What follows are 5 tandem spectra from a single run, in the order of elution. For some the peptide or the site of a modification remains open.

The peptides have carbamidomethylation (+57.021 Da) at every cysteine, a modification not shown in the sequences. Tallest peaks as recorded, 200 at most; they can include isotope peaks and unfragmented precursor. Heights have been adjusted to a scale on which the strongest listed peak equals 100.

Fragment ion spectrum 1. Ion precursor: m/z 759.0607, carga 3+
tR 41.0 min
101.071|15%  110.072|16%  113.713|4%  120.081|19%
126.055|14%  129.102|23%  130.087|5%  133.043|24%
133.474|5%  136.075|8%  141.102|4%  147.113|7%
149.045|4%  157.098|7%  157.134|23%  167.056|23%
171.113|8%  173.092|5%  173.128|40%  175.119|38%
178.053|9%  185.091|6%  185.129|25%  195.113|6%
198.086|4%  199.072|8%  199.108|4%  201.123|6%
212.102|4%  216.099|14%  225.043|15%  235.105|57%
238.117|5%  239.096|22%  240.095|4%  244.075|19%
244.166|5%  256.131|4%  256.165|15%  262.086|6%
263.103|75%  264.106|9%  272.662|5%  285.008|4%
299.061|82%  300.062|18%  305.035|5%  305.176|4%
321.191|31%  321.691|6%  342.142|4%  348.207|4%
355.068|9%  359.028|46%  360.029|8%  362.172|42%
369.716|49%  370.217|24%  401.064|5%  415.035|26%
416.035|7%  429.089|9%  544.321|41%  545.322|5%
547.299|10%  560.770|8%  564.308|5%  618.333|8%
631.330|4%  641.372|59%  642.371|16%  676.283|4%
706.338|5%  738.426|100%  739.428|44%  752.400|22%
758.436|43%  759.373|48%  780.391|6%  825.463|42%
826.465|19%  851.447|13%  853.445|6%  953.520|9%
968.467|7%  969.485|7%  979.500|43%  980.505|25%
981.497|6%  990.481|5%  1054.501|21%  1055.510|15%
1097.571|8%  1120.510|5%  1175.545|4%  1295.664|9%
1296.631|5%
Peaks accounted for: 738.43 -> y7; 263.10 -> b2; 641.37 -> y6; 235.11 -> a2; 369.72 -> y7^2; 739.43 -> y7 iso1; 979.50 -> b9; 362.17 -> b3; 825.46 -> y8; 544.32 -> y5; 175.12 -> y1; 321.19 -> y6^2; 185.13 -> int. LA; 980.51 -> b9 iso1; 370.22 -> y7^2 iso1; 157.13 -> int. LA-CO; 120.08 -> F immonium; 826.47 -> y8 iso1; 642.37 -> y6 iso1; 110.07 -> H immonium; 101.07 -> Q immonium; 216.10 -> int. SQ; 851.45 -> b8; 547.30 -> int. PHLAQ; 264.11 -> b2 iso1; 1295.66 -> y13; 953.52 -> y9; 171.11 -> int. VA; 1097.57 -> y11; 157.10 -> int. SP-CO; 185.09 -> int. SP; 321.69 -> y6^2 iso1; 195.11 -> int. PP; 545.32 -> y5 iso1; 238.12 -> int. PTG-H2O; 272.66 -> y5^2; 256.13 -> int. PTG; 198.09 -> int. SQ-H2O; 199.11 -> int. PT
Shortlist:
#1 DFVAPHLAQPTGSQSPPPGSKR as its M+1 isotope [fairly high]
PTMs: none
Monoisotopic mass: 2273.1553 Da

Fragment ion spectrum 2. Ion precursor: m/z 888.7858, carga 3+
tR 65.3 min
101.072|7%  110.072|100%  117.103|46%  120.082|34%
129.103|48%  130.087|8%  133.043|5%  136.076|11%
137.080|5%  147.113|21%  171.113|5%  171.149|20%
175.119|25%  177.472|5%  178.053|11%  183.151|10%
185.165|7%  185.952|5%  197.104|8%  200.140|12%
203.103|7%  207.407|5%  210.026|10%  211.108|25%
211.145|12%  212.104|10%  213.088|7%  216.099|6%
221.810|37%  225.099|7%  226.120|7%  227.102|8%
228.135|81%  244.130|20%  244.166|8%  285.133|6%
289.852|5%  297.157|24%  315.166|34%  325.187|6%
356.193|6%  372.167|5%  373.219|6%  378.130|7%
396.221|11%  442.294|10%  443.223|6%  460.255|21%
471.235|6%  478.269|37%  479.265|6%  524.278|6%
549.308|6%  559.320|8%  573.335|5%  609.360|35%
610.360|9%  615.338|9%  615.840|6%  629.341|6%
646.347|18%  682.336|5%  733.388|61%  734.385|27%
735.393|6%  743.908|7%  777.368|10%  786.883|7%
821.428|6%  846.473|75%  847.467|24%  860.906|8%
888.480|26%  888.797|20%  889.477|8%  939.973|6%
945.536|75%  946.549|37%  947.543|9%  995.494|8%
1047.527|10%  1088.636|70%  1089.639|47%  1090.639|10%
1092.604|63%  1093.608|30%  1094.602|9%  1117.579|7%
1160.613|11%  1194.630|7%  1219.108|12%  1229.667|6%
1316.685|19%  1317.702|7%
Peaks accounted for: 110.07 -> H immonium; 228.14 -> b2; 846.47 -> y8; 945.54 -> y9; 1092.60 -> y10; 733.39 -> y7; 315.17 -> b3; 120.08 -> F immonium; 1093.61 -> y10 iso1; 734.39 -> y7 iso1; 175.12 -> y1; 211.11 -> b2-NH3; 297.16 -> b3-H2O; 460.26 -> y4; 244.13 -> int. DK; 1316.69 -> y12; 646.35 -> y6; 200.14 -> a2; 136.08 -> Y immonium; 396.22 -> b4-H2O; 777.37 -> b14-H2O^2; 1094.60 -> y10 iso2; 615.34 -> y11^2; 197.10 -> int. SH-CO; 995.49 -> y18-NH3^2; 559.32 -> y5; 101.07 -> Q immonium; 743.91 -> y14^2; 225.10 -> int. SH; 356.19 -> y3-NH3; 373.22 -> y3; 939.97 -> y17^2; 1229.67 -> y11; 443.22 -> y4-NH3; 615.84 -> y11^2 iso1; 735.39 -> y7 iso2; 471.24 -> int. SHFV; 285.13 -> int. HF; 216.10 -> int. QS; 372.17 -> int. SHF; 171.11 -> int. GL
Shortlist:
#1 VQSVDKQYNDGLSHFVISSVSPTR as its M+1 isotope [medium]
#2 VQSVDKQ(deam)YNDGLSHFVISSVSPTR [very low]
Either deamidation, or the instrument picked a heavier isotope.

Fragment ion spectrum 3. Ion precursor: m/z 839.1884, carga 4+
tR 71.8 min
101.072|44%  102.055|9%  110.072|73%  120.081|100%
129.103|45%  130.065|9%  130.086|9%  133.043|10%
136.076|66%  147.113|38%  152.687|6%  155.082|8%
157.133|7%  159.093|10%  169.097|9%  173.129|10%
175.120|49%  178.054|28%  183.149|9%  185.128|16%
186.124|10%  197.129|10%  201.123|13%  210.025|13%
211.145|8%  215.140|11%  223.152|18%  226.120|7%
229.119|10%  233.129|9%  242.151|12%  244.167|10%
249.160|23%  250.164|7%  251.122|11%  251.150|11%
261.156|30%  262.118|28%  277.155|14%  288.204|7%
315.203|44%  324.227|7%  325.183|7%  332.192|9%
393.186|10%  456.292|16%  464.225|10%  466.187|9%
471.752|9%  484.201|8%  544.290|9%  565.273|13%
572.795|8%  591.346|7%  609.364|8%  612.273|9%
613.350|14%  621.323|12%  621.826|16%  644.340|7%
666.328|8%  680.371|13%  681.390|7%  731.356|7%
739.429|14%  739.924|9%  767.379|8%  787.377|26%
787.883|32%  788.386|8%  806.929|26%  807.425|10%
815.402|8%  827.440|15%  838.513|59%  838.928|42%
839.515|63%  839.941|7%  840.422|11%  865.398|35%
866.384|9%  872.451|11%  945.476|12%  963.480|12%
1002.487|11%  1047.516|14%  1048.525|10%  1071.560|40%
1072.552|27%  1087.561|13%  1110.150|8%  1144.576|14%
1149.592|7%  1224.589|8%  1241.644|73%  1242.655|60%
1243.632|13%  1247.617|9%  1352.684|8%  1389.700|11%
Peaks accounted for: 120.08 -> F immonium; 110.07 -> H immonium; 1241.64 -> y11; 136.08 -> Y immonium; 1242.66 -> y11 iso1; 175.12 -> y1; 101.07 -> Q immonium; 838.93 -> precursor^4; 621.83 -> y11^2 iso1; 456.29 -> y4; 827.44 -> y7; 1144.58 -> y10; 565.27 -> b6; 1243.63 -> y22-NH3^2; 1087.56 -> y9; 680.37 -> y6; 621.32 -> y11^2; 963.48 -> b10; 945.48 -> b10-H2O; 464.23 -> b5; 393.19 -> b4; 1247.62 -> b12; 544.29 -> y9^2; 815.40 -> b16^2; 1352.68 -> y12-NH3; 572.80 -> y10^2; 1224.59 -> y11-NH3; 324.23 -> int. PII; 288.20 -> y2; 731.36 -> b8-H2O
Shortlist:
#1 ASPHATPSTLHFPTSPIIQQPGPYFSHPAIR as its M+1 isotope [fairly high]
PTMs: none
Monoisotopic mass: 3351.7153 Da

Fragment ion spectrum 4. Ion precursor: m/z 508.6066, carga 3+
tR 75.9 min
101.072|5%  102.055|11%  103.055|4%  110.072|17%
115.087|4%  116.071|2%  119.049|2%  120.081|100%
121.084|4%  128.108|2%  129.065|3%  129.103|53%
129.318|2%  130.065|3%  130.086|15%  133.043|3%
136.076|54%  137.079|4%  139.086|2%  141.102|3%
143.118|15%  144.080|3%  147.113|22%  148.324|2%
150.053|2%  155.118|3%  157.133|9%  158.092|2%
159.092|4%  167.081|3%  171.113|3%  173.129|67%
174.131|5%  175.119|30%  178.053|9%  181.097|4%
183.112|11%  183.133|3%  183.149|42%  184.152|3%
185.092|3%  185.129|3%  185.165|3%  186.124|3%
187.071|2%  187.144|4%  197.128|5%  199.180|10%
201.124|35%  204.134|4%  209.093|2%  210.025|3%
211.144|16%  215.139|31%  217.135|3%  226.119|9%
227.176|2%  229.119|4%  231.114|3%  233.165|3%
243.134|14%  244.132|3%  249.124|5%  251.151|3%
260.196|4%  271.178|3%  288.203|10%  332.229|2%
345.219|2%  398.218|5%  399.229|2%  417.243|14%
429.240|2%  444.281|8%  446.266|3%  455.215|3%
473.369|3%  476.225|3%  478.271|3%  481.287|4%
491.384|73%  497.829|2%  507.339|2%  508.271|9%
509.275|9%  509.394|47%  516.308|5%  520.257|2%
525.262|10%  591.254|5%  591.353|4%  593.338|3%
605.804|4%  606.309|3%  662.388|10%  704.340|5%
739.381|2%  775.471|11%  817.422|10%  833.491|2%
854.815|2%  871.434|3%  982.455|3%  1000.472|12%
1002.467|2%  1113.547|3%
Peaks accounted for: 120.08 -> F immonium; 173.13 -> a2; 136.08 -> Y immonium; 129.10 -> y1-H2O; 201.12 -> b2; 147.11 -> y1; 130.09 -> y1-NH3; 1000.47 -> y8; 183.11 -> b2-H2O; 102.06 -> E immonium; 174.13 -> a2 iso1; 204.13 -> y2; 121.08 -> F immonium iso1; 137.08 -> Y immonium iso1; 605.80 -> y10^2; 982.46 -> y8-H2O; 871.43 -> y7; 455.22 -> int. PIED; 1113.55 -> y9; 593.34 -> y5; 186.12 -> y2-H2O; 606.31 -> y10^2 iso1; 446.27 -> y4; 332.23 -> y3; 429.24 -> y4-NH3; 739.38 -> y6-NH3
Shortlist:
#1 ISLPIEDYFNKGK [high]
PTMs: none
Monoisotopic mass: 1522.8031 Da

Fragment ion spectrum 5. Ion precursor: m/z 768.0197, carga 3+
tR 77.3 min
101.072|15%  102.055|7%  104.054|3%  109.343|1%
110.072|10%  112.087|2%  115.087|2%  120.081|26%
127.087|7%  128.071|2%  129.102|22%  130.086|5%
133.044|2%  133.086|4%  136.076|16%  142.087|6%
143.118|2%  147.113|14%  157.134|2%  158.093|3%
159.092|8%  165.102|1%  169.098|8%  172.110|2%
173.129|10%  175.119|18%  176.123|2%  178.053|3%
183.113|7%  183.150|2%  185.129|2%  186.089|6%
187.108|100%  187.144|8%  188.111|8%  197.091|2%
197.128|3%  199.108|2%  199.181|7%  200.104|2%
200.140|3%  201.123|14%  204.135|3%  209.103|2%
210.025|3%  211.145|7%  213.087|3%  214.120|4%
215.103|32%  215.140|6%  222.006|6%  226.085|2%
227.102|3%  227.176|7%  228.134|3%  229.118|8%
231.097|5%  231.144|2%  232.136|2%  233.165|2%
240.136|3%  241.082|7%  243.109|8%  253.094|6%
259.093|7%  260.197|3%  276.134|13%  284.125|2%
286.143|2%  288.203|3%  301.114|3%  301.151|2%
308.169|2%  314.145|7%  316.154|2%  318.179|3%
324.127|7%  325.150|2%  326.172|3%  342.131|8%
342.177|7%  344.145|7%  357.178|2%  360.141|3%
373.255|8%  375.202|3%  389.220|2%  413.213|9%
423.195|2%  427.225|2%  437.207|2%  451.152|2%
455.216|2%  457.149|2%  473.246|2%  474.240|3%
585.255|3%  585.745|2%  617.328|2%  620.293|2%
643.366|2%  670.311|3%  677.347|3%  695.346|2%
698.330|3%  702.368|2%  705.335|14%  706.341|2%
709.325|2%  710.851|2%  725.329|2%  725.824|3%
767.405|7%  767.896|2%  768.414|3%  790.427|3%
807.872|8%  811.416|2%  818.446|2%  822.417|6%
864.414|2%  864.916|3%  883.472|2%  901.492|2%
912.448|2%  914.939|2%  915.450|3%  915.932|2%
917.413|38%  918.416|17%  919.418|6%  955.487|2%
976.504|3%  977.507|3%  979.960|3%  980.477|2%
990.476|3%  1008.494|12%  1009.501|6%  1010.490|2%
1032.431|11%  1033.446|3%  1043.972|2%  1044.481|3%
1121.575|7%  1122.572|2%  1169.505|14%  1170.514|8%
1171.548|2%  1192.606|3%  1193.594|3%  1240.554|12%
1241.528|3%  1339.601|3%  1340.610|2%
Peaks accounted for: 187.11 -> a2; 917.41 -> y8; 215.10 -> b2; 120.08 -> F immonium; 175.12 -> y1; 918.42 -> y8 iso1; 101.07 -> Q immonium; 1169.51 -> y10; 201.12 -> int. VE-CO; 705.34 -> y6; 276.13 -> int. FQ; 1240.55 -> y11; 1032.43 -> y9; 110.07 -> H immonium; 373.26 -> y3; 807.87 -> y14^2; 229.12 -> int. VE; 342.13 -> int. EET-H2O; 188.11 -> a2 iso1; 1170.51 -> y10 iso1; 187.14 -> int. TL-CO; 259.09 -> int. EE; 102.06 -> E immonium; 344.15 -> b3; 241.08 -> int. EE-H2O; 919.42 -> y8 iso2; 253.09 -> int. HD; 215.14 -> int. TL; 231.10 -> int. ET; 360.14 -> int. EET; 228.13 -> int. QV; 213.09 -> int. DP; 1044.48 -> b9-NH3; 864.92 -> y15^2 iso1; 1339.60 -> y12; 375.20 -> int. FQV; 725.82 -> y13-NH3^2; 200.14 -> int. QV-CO; 585.26 -> y10^2; 197.13 -> int. TL-H2O; 670.31 -> y12^2; 158.09 -> y1-NH3; 914.94 -> y16^2; 706.34 -> y6 iso1; 133.04 -> C(cam) immonium; 112.09 -> R-NH3 immonium; 316.15 -> a3; 1340.61 -> y12 iso1; 864.41 -> y15^2; 389.22 -> int. LFQ; 197.09 -> b2-H2O; 176.12 -> y1 iso1; 725.33 -> y13-H2O^2; 1043.97 -> y18^2; 209.10 -> int. AH
Shortlist:
#1 DVEETLFQVAHDPDCGDVVR as its M+1 isotope [fairly high]
PTMs: only the fixed ones
Monoisotopic mass: 2300.0379 Da

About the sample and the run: The specimen is from Homo sapiens. Sample details: material: colon tissue; method: LC-MS/MS, Q Exactive HF. Protease used: trypsin. Fragmentation type: HCD.